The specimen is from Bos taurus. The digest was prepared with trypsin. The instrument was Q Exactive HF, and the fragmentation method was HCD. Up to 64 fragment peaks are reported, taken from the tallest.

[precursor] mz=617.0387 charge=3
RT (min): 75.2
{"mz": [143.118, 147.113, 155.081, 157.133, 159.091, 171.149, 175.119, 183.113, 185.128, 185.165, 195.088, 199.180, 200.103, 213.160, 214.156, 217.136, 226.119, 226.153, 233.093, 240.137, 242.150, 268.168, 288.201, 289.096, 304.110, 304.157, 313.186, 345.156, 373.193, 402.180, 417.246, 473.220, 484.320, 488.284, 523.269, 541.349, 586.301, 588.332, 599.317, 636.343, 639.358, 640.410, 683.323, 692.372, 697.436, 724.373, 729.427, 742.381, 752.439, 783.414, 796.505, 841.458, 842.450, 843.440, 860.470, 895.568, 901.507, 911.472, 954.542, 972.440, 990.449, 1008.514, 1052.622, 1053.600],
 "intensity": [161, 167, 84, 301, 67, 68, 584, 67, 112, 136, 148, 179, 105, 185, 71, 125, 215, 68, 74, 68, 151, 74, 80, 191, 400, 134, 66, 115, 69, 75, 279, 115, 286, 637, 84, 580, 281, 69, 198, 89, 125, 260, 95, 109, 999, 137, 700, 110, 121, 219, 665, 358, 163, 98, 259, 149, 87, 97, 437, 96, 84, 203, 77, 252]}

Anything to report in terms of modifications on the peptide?
No modification to report.

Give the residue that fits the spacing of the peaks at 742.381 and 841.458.
Taking the difference yields 99.077, in agreement with valine (V), residue mass 99.068.

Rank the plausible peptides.
LRDNGVSVLVVGVGPVLR
Estimated confidence: 0.99
Other possibilities: none in contention

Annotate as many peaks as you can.
175.119 -> y1, 288.201 -> y2, 313.186 -> int(VGVG), 484.320 -> y4, 541.349 -> y5, 640.410 -> y6, 697.436 -> y7, 724.373 -> b7-H2O, 742.381 -> b7, 796.505 -> y8, 841.458 -> b8, 895.568 -> y9, 954.542 -> b9, 1053.600 -> b10
Further peaks fit a co-eluting peptide: ALC[+57.0215]QITDSTMLQAIER (3+, m/z 617.31): 185.128 -> b2, 345.156 -> b3, 417.246 -> y3, 473.220 -> b4, 488.284 -> y4, 586.301 -> b5, 729.427 -> y6, 860.470 -> y7, 990.449 -> b9